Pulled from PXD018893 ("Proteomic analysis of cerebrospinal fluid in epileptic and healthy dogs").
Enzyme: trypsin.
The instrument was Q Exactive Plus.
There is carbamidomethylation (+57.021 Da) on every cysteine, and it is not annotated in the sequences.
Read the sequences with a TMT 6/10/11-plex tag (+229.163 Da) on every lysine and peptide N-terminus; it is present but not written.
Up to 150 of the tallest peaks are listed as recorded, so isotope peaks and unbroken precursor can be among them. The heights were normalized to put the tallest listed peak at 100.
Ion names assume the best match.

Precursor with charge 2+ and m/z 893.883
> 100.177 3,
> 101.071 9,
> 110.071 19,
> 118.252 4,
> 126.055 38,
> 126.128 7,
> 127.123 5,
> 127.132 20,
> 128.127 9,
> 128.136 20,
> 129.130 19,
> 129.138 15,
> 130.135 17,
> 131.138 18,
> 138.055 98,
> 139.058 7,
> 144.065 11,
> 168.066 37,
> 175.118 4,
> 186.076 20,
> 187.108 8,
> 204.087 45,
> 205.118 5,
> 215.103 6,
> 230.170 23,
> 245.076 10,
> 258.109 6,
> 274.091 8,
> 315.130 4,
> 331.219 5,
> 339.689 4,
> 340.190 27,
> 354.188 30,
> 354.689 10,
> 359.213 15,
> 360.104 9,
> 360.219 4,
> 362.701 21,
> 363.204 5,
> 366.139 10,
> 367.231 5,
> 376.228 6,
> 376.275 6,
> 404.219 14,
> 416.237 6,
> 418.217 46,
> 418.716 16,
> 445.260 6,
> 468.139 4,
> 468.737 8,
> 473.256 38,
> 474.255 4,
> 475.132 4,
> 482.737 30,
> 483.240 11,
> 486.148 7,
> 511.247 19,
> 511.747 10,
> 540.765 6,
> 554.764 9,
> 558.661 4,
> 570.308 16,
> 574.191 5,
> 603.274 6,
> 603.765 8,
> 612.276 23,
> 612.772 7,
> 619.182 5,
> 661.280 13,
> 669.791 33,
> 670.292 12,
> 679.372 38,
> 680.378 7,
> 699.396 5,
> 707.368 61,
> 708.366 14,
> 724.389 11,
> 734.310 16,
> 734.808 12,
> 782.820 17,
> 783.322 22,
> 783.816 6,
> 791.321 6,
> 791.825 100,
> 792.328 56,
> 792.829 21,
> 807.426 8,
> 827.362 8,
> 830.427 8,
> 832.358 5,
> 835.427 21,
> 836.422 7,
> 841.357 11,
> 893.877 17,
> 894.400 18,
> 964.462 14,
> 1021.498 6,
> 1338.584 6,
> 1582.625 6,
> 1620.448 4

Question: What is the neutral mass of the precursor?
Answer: A neutral mass of 1785.751 Da follows from (m/z − 1.00728) × 2.

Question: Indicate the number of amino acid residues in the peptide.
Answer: Peptide length = 15 residues.

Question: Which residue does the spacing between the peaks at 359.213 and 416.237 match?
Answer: The step is 57.024; glycine (G) has residue mass 57.021 and matches it.

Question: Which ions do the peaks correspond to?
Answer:
205.118: y2
359.213: b1
416.237: b2
473.256: b3
570.308: b4
707.368: b5
835.427: b6
964.462: b7
482.737: b7++
1021.498: b8
511.247: b8++
554.764: b9++
612.276: b10++
1338.584: b11
669.791: b11++
734.310: b12++
791.825: b13++
841.357: b14++
187.108: y2-H2O
603.274: b10-H2O++
603.765: b10-NH3++
661.280: b11-NH3++
782.820: b13-H2O++
783.322: b13-NH3++
832.358: b14-H2O++
331.219: a1
445.260: a3
679.372: a5
807.426: a6
893.877: precursor++
215.103: internal-DV
245.076: internal-DE
258.109: internal-QE
315.130: internal-QEG
360.104: internal-DDE
475.132: internal-DDED
101.071: immonium Q
110.071: immonium H
230.170: tag ion
126.128: tag reporter
127.123: tag reporter
127.132: tag reporter
128.127: tag reporter
128.136: tag reporter
129.130: tag reporter
129.138: tag reporter
130.135: tag reporter
131.138: tag reporter
360.219: b1 iso1
474.255: b3 iso1
483.240: b7++ iso1
511.747: b8++ iso1
612.772: b10++ iso1
670.292: b11++ iso1
680.378: a5 iso1
708.366: b5 iso1
734.808: b12++ iso1
792.328: b13++ iso1
792.829: b13++ iso2

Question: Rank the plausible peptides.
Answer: EGGPHQEGSDDEDVS [very strong, 99%]

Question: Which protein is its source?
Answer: Proenkephalin-A (A0A8C0TW28), residues 421 to 435 (other genes whose proteins hold it: 2).

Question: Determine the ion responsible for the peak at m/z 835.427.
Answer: Assignment for m/z 835.427: b6, i.e. the first 6 residues (EGGPHQ), charge 1+.